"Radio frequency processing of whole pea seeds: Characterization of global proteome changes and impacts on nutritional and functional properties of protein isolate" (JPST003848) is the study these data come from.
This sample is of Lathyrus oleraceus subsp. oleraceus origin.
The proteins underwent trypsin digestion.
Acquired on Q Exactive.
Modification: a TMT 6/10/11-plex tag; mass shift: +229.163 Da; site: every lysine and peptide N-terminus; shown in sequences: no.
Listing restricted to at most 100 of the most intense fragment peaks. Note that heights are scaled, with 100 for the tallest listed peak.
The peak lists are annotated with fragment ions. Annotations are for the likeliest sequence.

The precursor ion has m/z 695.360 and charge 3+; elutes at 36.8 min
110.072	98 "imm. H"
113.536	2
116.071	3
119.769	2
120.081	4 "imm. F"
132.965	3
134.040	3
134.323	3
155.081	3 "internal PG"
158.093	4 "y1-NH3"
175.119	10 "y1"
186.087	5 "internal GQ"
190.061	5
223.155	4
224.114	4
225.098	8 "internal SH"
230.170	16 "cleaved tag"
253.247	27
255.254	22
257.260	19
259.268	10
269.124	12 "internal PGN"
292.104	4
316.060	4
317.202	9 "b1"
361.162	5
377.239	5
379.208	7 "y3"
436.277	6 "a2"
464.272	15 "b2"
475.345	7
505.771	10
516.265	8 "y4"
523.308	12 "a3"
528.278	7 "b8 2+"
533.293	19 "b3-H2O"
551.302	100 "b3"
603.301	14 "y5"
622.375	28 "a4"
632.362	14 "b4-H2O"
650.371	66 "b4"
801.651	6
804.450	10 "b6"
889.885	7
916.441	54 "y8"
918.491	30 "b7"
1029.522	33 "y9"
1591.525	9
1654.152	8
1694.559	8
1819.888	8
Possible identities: {"SFSVPGNHLGQQSHGFR": "99%"}
Cleavages seen: 12 of 16 | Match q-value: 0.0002